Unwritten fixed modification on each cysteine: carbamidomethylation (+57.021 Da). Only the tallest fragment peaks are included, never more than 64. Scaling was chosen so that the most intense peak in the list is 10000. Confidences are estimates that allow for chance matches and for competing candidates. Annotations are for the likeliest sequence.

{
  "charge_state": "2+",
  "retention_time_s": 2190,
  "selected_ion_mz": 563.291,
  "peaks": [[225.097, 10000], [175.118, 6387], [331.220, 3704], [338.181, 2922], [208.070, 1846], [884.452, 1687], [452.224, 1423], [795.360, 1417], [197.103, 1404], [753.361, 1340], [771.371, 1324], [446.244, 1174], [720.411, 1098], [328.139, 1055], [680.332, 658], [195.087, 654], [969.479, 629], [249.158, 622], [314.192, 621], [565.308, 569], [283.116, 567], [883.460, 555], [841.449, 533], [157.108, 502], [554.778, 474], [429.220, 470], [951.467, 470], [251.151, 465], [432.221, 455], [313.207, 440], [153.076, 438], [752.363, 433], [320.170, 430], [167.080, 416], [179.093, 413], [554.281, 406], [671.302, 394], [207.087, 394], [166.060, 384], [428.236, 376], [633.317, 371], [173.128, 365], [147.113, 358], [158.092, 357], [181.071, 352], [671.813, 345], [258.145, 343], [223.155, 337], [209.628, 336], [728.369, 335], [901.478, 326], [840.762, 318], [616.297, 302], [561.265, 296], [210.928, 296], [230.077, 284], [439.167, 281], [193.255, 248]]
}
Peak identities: y1 +R 175.118, y2 +R 331.220, y3 +D 446.244, y4 +D 561.265, y7 +LNL 901.478, b2 +SH 225.097, b3 +L 338.181, b4 +N 452.224, b5 +L 565.308, b6 +D 680.332, b7 +D 795.360, b8 +R 951.467, y1-H2O 157.108, y1-NH3 158.092, y2-H2O 313.207, y2-NH3 314.192, y3-H2O 428.236, y3-NH3 429.220, y6-NH3 771.371, y7-H2O 883.460, y7-NH3 884.452, b2-H2O 207.087, b3-H2O 320.170, a2 197.103, parent-H2O++ 554.281, parent-NH3++ 554.778, internal HL-CO 223.155, internal HL 251.151
Matches:
- SHLNLDDRR (prob. 99%)
Formula: C45H76N18O16
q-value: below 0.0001
Source protein: Polynucleotide 5'-hydroxyl-kinase NOL9 (NOL9, Q5SY16)
Position in protein: 201-209
Protein's organism: Homo sapiens
Order not shown by the fragments: S1-H2

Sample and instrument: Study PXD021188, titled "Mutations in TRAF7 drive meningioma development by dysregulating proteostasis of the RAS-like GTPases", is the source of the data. The sample is from Homo sapiens. Recorded for this sample: material: primary meningeal cells; extract: tryptic digest, total proteome. Digestion: trypsin. Note that the instrument was Q Exactive HF.